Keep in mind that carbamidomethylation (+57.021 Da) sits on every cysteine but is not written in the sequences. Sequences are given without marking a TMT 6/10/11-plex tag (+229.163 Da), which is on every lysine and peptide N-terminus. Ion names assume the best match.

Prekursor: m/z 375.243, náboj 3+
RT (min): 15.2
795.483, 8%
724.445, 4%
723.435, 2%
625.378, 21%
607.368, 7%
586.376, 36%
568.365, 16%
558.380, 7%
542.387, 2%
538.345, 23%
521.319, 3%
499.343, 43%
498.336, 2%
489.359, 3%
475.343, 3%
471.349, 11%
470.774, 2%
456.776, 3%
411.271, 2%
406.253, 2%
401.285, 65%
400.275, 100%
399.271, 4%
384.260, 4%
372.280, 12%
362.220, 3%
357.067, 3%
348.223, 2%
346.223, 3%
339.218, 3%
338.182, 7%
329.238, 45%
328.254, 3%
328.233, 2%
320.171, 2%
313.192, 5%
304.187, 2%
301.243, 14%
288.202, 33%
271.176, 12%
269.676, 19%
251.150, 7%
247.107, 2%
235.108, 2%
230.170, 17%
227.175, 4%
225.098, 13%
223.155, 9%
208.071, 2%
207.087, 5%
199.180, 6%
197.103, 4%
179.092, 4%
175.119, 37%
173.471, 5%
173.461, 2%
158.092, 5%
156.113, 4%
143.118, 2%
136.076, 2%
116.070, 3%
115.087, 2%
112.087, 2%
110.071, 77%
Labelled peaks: 400.275 (b2), 110.071 (imm(H)), 401.285 (y3), 329.238 (b1), 499.343 (b3), 175.119 (y1), 586.376 (b4), 288.202 (y2), 538.345 (y4), 625.378 (y5), 269.676 (y4^2), 230.170 (whole tag), 568.365 (b4-H2O), 301.243 (a1), 225.098 (internal-SH), 271.176 (y2-NH3), 372.280 (a2), 471.349 (a3), 223.155 (internal-HI-CO), 795.483 (y7), 607.368 (y5-H2O), 338.182 (internal-SHI), 251.150 (internal-HI), 558.380 (a4), 199.180 (internal-IL-CO), 158.092 (y1-NH3), 207.087 (internal-SH-H2O), 313.192 (y5^2), 197.103 (internal-SH-CO), 227.175 (internal-IL), 384.260 (y3-NH3), 724.445 (y6), 362.220 (b5^2), 521.319 (y4-NH3), 112.087 (imm(R-NH3)), 320.171 (internal-SHI-H2O), 304.187 (y5-H2O^2), 723.435 (b5)
Leading candidate: VAVSHILR
Estimated probability: 99%
Not ruled out: none
PTMs: only the fixed ones
Formula: C48[13C]4H91N14[15N]O12
Intensity explained: 91%
Protein match: G domain-containing protein (CTHT_0071850, G0SFR6)
Protein positions: 180-187
Observed mass: 1122.707 Da

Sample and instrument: Organism(s): Thermochaetoides thermophila. Conditions of this sample: strain: CGMCC 3.17990; material: mycelium; medium: CCM medium; time: 3 days growth; temperature: 30, 50 and 55 °C mixed in one TMT set; fraction: 15. Enzyme used for proteolysis: trypsin. The spectra come from Q Exactive Plus, and fragmentation was by HCD.